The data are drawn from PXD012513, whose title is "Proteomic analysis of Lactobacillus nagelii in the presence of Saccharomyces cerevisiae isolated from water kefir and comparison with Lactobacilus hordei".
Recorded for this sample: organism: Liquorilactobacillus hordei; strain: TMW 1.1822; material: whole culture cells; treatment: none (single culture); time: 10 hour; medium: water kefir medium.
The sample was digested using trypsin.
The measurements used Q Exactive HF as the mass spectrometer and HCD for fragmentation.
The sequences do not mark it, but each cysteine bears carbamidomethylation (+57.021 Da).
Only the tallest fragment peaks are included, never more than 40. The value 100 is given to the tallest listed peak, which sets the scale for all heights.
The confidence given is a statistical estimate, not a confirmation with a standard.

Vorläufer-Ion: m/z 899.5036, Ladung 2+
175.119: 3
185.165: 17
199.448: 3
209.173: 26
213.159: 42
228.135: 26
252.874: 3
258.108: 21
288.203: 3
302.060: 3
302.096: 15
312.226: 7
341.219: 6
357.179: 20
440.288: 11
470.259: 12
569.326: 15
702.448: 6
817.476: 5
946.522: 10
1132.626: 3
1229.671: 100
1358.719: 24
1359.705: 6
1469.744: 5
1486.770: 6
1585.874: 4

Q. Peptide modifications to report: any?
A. No, nothing to report.

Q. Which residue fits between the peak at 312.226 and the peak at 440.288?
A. The residue mass of glutamine (Q) is 128.059, which matches the gap of 128.062.

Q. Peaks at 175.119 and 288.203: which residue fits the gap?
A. Observed 113.084, residue mass 113.084, matched to leucine or isoleucine (L/I).

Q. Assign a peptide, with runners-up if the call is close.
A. VLVQEPSVEDTISILR (prob. 99%)

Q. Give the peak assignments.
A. y1 at 175.119, y2 at 288.203, y6 at 702.448, y7 at 817.476, y8 at 946.522, y10 at 1132.626, y11 at 1229.671, y12 at 1358.719, y13 at 1486.770, b2 at 213.159, b3 at 312.226, b4 at 440.288, b5 at 569.326, y13-NH3 at 1469.744, a2 at 185.165, VQ internal at 228.135, QE internal at 258.108, LVQ internal at 341.219, VQE internal at 357.179, LVQE internal at 470.259